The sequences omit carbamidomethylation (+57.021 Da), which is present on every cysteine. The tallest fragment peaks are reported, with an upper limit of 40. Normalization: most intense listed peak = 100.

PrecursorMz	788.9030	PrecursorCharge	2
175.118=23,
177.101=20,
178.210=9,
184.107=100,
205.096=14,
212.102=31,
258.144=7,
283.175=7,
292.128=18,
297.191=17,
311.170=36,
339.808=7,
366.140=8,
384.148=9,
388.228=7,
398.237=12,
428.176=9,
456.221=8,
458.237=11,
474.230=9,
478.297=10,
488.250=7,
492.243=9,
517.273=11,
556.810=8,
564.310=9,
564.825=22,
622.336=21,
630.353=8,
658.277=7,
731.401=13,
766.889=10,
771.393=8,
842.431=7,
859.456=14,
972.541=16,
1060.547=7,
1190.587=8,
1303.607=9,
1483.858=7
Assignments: 175.118 [y1], 177.101 [a2], 205.096 [b2], 388.228 [y3], 474.230 [b8++], 517.273 [y4], 564.825 [y9++], 622.336 [y10++], 630.353 [y5], 731.401 [y6], 842.431 [y7-NH3], 859.456 [y7], 972.541 [y8]
Candidate peptides:
#1 GFEDRLQTIENVR	very high
Elemental formula: C67H109N21O23
Monoisotopic mass: 1575.8005 Da
Precursor error: -5.7 ppm
Cleavages seen: 10 of 12
Source protein: Biotin synthase (bioB, A5FLT1)
Species: Flavobacterium johnsoniae

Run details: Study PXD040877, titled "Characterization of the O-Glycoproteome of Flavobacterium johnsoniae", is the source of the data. Sample: Flavobacterium johnsoniae UW101. Conditions of this sample: strain: UW101; material: soluble fraction; extract: SDS-PAGE gel bands, trypsin digest. Enzyme used for proteolysis: trypsin. MS instrument: Orbitrap Fusion Lumos.